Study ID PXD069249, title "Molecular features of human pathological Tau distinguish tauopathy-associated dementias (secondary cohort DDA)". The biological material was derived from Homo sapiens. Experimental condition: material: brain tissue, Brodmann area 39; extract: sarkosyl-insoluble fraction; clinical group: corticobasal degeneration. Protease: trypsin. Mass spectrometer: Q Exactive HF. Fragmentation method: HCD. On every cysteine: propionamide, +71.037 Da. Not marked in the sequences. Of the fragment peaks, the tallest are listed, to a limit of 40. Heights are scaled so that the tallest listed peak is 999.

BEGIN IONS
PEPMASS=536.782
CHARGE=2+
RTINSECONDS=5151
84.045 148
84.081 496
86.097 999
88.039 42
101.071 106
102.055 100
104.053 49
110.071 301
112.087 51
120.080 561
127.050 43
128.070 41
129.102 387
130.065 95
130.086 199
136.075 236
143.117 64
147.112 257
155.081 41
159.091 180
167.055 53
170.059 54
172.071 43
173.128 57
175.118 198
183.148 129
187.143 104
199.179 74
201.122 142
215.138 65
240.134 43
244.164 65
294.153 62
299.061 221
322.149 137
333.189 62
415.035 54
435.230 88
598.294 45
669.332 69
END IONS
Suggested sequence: [Formyl]-VGHLYAAWK (confidence 80%) or something else (confidence 20%)
Precursor neutral mass: 1071.549 Da
Fragment ions: 86.097 [Imm-L/I]; 84.081 [Imm-K-NH3]; 129.102 [y1-H2O]; 110.071 [Imm-H]; 147.112 [y1]; 136.075 [Imm-Y]; 130.086 [y1-NH3]; 159.091 [Imm-W]; 322.149 [b3]; 435.230 [b4]; 669.332 [b6]; 294.153 [a3]; 333.189 [y2]; 598.294 [b5]; 128.070 [b1]